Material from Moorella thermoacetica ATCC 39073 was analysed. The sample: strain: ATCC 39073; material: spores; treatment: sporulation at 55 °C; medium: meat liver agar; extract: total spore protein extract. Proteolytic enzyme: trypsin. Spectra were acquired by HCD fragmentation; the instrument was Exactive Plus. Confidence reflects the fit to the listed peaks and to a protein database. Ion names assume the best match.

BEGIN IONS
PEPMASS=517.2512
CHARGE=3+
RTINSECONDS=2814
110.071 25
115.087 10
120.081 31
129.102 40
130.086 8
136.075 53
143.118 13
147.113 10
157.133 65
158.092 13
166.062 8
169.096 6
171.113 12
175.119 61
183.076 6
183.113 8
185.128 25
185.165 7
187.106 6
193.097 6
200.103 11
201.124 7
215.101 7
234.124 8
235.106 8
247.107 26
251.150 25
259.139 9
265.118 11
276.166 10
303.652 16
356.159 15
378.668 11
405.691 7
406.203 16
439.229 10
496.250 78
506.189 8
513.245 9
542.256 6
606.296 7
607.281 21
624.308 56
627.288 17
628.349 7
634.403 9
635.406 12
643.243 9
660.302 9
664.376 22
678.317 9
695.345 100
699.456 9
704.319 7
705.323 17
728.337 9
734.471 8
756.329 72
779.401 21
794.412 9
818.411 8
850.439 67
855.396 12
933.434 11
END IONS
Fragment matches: 175.119 is y(1) +R | 276.166 is y(2) +T | 439.229 is y(3) +Y | 496.250 is y(4) +G | 624.308 is y(5) +Q | 695.345 is y(6) +A | 794.412 is y(7) +V | 251.150 is b(2) +IH | 513.245 is b(4) +N[Deamidated]F | 627.288 is b(5) +N | 756.329 is b(6) +E | 378.668 is b(6)++ | 855.396 is b(7) +V | 158.092 is y(1)-NH3 | 259.139 is y(2)-NH3 | 606.296 is y(5)-H2O | 607.281 is y(5)-NH3 | 303.652 is y(5)-H2O++ | 678.317 is y(6)-NH3 | 728.337 is a(6) | 143.118 is int(VA-CO) | 171.113 is int(VA) | 200.103 is int(AQ) | 247.107 is int(YT-H2O) | 265.118 is int(YT) | 506.189 is int(N[Deamidated]FNE) | 110.071 is imm(H) | 120.081 is imm(F) | 136.075 is imm(Y)
Candidate sequences:
#1 IHN[Deamidated]FNEVAQGYTR [85%]
#2 IHNFN[Deamidated]EVAQGYTR [10%]
Calculated mass: 1548.7321 Da
Mass error: -0.2 ppm
Backbone bonds with an ion: 10 of 12
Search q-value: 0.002
Precursor neutral mass: 1548.732 Da
Stretches of unproven order: I1-H2, N3-F4